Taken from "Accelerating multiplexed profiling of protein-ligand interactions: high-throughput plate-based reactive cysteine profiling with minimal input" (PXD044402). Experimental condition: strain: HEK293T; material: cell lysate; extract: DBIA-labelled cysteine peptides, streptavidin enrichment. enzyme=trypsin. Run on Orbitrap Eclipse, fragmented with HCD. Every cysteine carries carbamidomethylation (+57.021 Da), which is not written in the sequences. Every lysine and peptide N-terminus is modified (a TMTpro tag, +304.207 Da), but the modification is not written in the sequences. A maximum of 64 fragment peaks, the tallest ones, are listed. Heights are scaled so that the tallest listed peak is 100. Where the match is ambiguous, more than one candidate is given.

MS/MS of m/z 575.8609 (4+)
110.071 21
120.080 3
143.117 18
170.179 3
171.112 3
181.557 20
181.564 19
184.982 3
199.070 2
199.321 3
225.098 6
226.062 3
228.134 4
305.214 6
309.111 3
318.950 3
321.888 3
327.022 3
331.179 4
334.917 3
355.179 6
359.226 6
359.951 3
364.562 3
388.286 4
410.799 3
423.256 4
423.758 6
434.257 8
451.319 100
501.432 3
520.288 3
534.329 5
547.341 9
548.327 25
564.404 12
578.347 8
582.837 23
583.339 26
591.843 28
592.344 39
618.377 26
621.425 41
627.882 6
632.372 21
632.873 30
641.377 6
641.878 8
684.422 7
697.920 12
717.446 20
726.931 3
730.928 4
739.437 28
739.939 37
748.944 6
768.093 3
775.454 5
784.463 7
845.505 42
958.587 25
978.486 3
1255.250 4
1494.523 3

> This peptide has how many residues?
Peptide length = 16 residues.

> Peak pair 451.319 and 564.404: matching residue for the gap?
The residue mass of leucine or isoleucine (L/I) is 113.084, which matches the gap of 113.085.

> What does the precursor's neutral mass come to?
2299.414 Da. Working: subtract the proton mass 1.00728 from the m/z, then multiply by 4.

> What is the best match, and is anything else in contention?
EIAVQIHSVITAIGIK - high

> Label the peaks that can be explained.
{"110.07": "immonium H", "143.12": "int AV-CO", "171.11": "int AV", "225.10": "int HS", "228.13": "int VQ", "305.21": "tag ion", "434.26": "b1", "451.32": "y1", "547.34": "b2", "548.33": "b7^2", "564.40": "y2", "582.84": "b8-H2O^2", "583.34": "b8-H2O^2 iso1", "591.84": "b8^2", "592.34": "b8^2 iso1", "618.38": "b3", "621.43": "y3", "632.37": "b9-H2O^2", "632.87": "b9-H2O^2 iso1", "641.38": "b9^2", "641.88": "b9^2 iso1", "697.92": "b10^2", "717.45": "b4", "739.44": "b11-H2O^2", "739.94": "b11-H2O^2 iso1", "775.45": "b12-NH3^2", "845.51": "b5", "958.59": "b6"}